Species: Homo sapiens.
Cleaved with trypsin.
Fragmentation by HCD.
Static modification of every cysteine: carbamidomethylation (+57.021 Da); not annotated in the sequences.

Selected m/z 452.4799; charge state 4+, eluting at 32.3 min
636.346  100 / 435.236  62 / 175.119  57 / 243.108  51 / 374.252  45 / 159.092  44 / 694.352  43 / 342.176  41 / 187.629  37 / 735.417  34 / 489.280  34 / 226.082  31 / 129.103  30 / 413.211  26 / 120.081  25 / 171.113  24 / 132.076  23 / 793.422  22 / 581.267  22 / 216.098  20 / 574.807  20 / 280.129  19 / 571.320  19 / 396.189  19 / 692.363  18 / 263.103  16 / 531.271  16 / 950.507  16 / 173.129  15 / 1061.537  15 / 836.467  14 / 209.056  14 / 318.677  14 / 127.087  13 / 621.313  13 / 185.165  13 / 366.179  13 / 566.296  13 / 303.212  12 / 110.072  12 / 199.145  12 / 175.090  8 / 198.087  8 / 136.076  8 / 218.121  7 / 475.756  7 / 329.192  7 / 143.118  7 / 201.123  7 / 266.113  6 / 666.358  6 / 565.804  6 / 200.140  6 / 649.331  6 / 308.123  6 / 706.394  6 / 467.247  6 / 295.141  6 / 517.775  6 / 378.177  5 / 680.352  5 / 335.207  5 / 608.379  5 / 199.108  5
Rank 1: NQVAMNPTNTVFDAKR via the M+1 peak (0.90)
Mods: none
Calculated mass: 1804.8890 Da
Share of listed intensity explained: 59%
Protein's organism: Homo sapiens
Observed mass: 1805.890 Da (M+1 peak)
Peak identities:
- 120.08: immonium F
- 143.12: int. VA-CO
- 171.11: int. VA
- 173.13: int. TV-CO
- 175.12: y1
- 187.63: y3 2+
- 198.09: int. TN-H2O
- 199.11: int. PT
- 200.14: int. AK
- 201.12: int. TV
- 216.10: int. TN
- 226.08: b2-NH3
- 243.11: b2
- 263.10: int. FD
- 303.21: y2
- 318.68: y5 2+
- 342.18: b3
- 374.25: y3
- 396.19: b4-NH3
- 413.21: b4
- 467.25: y8-NH3 2+
- 475.76: y8 2+
- 489.28: y4
- 517.78: y9-NH3 2+
- 565.80: y10-H2O 2+
- 566.30: y10-NH3 2+
- 574.81: y10 2+
- 636.35: y5
- 735.42: y6
- 836.47: y7
- 950.51: y8